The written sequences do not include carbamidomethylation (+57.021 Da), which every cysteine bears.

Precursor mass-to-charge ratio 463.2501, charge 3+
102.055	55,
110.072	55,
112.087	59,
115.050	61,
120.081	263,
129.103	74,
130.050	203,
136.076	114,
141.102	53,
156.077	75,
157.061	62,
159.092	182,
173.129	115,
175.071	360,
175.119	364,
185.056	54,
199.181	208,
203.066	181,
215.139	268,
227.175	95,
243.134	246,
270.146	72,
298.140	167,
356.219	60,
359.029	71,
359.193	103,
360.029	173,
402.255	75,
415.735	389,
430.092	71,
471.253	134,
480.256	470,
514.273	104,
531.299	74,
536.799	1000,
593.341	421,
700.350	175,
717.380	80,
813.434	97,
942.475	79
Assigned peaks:
| m/z | ion |
|---|---|
| 175.119 | y1 +R |
| 402.255 | y3 +AR |
| 531.299 | y4 +E |
| 717.380 | y5 +W |
| 359.193 | y5^2+ |
| 415.735 | y6^2+ +L |
| 480.256 | y7^2+ +E |
| 536.799 | y8^2+ +L |
| 593.341 | y9^2+ +L |
| 203.066 | b2 +DS |
| 514.273 | y4-NH3 |
| 700.350 | y5-NH3 |
| 813.434 | y6-NH3 |
| 942.475 | y7-NH3 |
| 471.253 | y7-H2O^2+ |
| 185.056 | b2-H2O |
| 298.140 | b3-H2O |
| 175.071 | a2 |
| 199.181 | int LL-CO |
| 215.139 | int LE-CO |
| 227.175 | int LL |
| 243.134 | int LE |
| 356.219 | int LLE |
| 102.055 | immonium E |
| 112.087 | immonium R-NH3 |
| 159.092 | immonium W |
Call: DSLLELWEARR (0.99)
Modifications: none
Chemical formula: C61H98N18O19
Monoisotopic mass: 1386.7256 Da
Matched intensity: 79%
Bond coverage: 8 of 10

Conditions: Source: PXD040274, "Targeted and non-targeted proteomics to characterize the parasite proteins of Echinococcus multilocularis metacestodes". Sampled organism(s): Echinococcus multilocularis. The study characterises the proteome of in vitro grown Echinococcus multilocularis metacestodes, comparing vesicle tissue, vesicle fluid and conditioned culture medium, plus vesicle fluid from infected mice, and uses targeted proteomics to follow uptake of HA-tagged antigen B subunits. Recorded for this sample: material: metacestode vesicle tissue; method: nanoLC C18, Q Exactive, data-dependent label-free. Peptides were produced with trypsin as the protease. Precursor fragmentation: HCD.